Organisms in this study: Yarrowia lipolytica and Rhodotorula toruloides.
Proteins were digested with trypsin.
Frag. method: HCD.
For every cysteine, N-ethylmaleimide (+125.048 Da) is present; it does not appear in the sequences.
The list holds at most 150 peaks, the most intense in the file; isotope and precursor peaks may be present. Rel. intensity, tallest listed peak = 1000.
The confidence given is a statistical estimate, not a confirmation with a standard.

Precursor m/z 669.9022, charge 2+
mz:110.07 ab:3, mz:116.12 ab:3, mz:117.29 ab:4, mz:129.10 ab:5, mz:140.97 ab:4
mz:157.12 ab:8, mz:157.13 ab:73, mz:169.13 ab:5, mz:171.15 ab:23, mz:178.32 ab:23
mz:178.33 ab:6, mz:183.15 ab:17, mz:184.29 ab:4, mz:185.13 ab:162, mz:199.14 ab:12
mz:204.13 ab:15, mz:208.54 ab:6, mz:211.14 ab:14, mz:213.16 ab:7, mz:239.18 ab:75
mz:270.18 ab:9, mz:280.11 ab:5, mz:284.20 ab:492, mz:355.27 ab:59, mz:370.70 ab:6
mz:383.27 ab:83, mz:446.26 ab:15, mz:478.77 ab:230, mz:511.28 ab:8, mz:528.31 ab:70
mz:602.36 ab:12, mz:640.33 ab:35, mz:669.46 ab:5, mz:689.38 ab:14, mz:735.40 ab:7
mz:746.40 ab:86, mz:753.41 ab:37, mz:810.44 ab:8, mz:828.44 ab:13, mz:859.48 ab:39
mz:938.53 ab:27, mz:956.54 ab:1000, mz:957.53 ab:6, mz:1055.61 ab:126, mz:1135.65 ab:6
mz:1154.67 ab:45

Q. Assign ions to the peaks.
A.
y2 +GK 204.13
y4 +EI 446.26
y6 +GV 602.36
y7 +S 689.38
y8 +G 746.40
y9 +L 859.48
y10 +P 956.54
y10++ 478.77
y11 +V 1055.61
y11++ 528.31
y12 +V 1154.67
b2 +AL 185.13
b3 +V 284.20
b4 +V 383.27
y1-H2O 129.10
y10-H2O 938.53
a2 157.13
a4 355.27
internal VV-CO 171.15
internal PL-CO 183.15
internal VV 199.14
internal PL 211.14
internal LV 213.16

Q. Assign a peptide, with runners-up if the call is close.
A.
- ALVVPLGSGVEIGK, 99%

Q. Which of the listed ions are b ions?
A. b2, b3 and b4.